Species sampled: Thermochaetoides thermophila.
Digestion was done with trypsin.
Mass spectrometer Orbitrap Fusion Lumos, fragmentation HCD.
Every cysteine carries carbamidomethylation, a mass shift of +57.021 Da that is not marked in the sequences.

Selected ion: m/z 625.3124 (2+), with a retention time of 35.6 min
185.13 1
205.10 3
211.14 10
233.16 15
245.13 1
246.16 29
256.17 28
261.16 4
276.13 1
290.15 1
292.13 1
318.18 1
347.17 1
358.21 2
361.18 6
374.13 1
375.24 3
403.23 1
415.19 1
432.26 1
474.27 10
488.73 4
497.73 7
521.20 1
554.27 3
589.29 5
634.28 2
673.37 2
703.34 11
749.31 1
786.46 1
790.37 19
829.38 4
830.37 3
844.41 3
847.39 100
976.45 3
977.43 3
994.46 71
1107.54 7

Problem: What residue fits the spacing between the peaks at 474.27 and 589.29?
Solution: A gap of 115.02 fits aspartate (D), residue mass 115.03.

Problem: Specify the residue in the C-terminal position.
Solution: R, that is, arginine.

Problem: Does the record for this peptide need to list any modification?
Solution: None.

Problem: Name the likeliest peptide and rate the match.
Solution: AALFGSNDIDAR, very strong, 99%

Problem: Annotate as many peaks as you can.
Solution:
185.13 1 internal-AL
205.10 3 internal-FG
211.14 10 ?
233.16 15 internal-LF-CO
245.13 1 ?
246.16 29 y2
256.17 28 b3
261.16 4 internal-LF
276.13 1 ?
290.15 1 ?
292.13 1 internal-FGS
318.18 1 internal-LFG
347.17 1 ?
358.21 2 ?
361.18 6 y3
374.13 1 internal-GSND
375.24 3 a4
403.23 1 b4
415.19 1 y8-H2O(2+)
432.26 1 ?
474.27 10 y4
488.73 4 y9-H2O(2+)
497.73 7 y9(2+)
521.20 1 ?
554.27 3 y10(2+)
589.29 5 y5
634.28 2 ?
673.37 2 ?
703.34 11 y6
749.31 1 ?
786.46 1 ?
790.37 19 y7
829.38 4 y8-H2O
830.37 3 y8-NH3
844.41 3 ?
847.39 100 y8
976.45 3 y9-H2O
977.43 3 y9-NH3
994.46 71 y9
1107.54 7 y10

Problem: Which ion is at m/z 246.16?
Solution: The identity of the m/z 246.16 peak is y2: the last 2 residues (AR), charge 1+.

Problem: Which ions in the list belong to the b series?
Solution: b3 and b4.

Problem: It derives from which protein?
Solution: chitin synthase (CTHT_0030070, G0S3N9, Chaetomium thermophilum), residues 822 to 833.

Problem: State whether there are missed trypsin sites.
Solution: It has none.